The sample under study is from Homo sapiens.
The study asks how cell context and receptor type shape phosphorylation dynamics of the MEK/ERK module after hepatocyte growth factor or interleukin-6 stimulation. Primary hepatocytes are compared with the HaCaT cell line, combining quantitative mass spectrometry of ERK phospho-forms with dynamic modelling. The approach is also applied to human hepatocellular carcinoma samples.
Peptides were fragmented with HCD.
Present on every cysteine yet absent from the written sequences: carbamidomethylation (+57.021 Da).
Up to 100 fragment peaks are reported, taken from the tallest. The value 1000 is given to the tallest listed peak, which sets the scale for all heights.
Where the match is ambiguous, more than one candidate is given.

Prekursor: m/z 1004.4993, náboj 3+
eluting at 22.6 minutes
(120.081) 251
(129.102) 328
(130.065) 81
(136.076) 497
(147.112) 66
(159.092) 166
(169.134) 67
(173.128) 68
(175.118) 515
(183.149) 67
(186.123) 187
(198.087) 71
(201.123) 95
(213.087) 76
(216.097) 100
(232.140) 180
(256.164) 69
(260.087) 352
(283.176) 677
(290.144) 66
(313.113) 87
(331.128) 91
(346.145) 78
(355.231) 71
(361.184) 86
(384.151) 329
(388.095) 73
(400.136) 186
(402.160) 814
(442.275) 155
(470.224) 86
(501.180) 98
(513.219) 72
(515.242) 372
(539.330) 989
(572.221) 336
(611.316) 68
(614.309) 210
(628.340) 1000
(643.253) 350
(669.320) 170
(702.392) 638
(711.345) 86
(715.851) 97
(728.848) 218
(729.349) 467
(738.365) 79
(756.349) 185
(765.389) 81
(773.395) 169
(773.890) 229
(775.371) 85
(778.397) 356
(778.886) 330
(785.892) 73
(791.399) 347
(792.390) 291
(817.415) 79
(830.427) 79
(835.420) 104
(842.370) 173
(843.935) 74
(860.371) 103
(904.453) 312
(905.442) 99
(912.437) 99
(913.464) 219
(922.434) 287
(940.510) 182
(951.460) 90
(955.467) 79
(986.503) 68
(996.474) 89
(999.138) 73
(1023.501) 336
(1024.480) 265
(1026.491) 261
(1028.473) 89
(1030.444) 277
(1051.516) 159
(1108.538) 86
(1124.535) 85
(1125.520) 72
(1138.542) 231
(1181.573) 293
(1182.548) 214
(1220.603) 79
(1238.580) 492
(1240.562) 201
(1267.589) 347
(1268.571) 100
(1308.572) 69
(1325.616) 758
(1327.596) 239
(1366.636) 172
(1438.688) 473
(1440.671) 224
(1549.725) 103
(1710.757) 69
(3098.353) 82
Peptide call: [+43.0058]-DIDIRKDLYANNVLSGGTTMYPGIADR
Est. probability: 90%
Modified residues: carbamylation on the N-terminus
Monoisotopic mass: 3010.4818 Da
Precursor mass error: -1.9 ppm
Explained intensity: 35%
Bond coverage: 12 of 26
Neutral mass: 3010.476 Da
Fragment annotation:
Y immonium	136.076
y1	175.118
internal-GGT-18	198.087
internal-GGT	216.097
y2	290.144
y3	361.184
y6-17	611.316
y6	628.340
y14-17(2+)	711.345
b12-18(2+)	728.848
b12-17(2+)	729.349
y7-18	773.395
b13-18(2+)	778.397
b13-17(2+)	778.886
y7	791.399
y16-18(2+)	817.415
b14-17(2+)	835.420
b14(2+)	843.935
y8	922.434
b18-17(2+)	986.503
y9	1023.501
y10	1124.535
y11	1181.573
y12	1238.580
y13-17	1308.572
y13	1325.616
y14	1438.688